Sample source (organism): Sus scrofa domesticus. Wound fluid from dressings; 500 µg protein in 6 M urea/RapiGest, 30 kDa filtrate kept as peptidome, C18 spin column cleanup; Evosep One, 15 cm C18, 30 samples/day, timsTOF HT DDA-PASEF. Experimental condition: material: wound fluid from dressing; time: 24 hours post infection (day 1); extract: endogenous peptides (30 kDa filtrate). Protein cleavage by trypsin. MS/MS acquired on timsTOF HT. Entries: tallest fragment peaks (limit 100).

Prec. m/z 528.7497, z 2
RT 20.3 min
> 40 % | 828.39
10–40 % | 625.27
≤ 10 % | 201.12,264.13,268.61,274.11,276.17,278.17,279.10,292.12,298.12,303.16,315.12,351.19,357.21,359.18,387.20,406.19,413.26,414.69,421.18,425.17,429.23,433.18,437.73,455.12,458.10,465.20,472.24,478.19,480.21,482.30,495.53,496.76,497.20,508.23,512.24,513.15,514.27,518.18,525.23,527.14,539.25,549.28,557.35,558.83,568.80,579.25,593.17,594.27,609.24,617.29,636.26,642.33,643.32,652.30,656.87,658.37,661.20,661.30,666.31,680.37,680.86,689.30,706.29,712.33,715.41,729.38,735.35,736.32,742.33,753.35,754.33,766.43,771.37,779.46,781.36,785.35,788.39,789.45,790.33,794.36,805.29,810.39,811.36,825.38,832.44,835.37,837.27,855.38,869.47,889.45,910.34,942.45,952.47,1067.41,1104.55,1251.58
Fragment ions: y_4 514.27, y_5 +Q 642.33, y_6 +E 771.37, y_7 +G 828.39, y_7^2 414.69, b_6 706.29, y_6-18 753.35, y_6-17 754.33, y_7-18 810.39, y_7-17 811.36, y_7-17^2 406.19, b_5-18 525.23, b_7-18 835.37, internal-GEQY 478.19
Possible identities: {"DLGEQYFKG": "confident"}
Modifications: none | Theoretical neutral mass: 1055.4924 Da | Mass error: -7.1 ppm | Explained intensity: 44% | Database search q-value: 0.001 | Termini: one end was not made by the enzyme | Residues whose order the peaks leave open: D1-L2, F7-G9